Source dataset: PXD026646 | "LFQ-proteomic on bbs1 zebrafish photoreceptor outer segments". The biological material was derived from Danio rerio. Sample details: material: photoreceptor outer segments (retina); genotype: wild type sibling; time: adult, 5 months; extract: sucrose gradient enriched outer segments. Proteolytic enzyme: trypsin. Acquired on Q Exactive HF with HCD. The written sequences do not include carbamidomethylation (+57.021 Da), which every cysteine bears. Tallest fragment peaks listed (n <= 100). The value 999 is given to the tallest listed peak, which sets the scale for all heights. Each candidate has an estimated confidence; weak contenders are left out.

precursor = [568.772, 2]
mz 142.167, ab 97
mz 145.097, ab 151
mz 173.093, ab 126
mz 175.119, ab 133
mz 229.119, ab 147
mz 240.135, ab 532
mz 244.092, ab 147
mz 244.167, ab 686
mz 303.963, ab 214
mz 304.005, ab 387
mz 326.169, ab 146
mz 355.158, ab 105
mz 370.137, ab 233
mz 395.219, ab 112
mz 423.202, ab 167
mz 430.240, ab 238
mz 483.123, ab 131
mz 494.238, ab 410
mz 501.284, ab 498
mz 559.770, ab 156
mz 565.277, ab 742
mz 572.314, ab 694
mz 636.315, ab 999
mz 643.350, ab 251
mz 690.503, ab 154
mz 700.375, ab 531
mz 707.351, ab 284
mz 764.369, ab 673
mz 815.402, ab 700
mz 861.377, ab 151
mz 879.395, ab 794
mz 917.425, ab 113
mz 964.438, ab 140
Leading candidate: GSIDGAAAATM(+15.99)R
How sure: confident, 99%
Calculated monoisotopic mass: 1135.5292 Da
Share of listed intensity explained: 72%
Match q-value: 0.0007
Protein's organism: Danio rerio
Stretches of unproven order: G1-I3, T10-M11
Ion assignments: 145.097: internal AT-CO, 173.093: internal AT, 175.119: y1+, 229.119: internal ID, 240.135: b3-H2O+, 244.092: internal DGA, 355.158: b4-H2O+, 423.202: y3+, 430.240: y4-CH4SO+, 494.238: y4+, 559.770: prec-H2O++, 565.277: y5+, 572.314: y6-CH4SO+, 636.315: y6+, 643.350: y7-CH4SO+, 700.375: y8-CH4SO+, 707.351: y7+, 764.369: y8+, 815.402: y9-CH4SO+, 879.395: y9+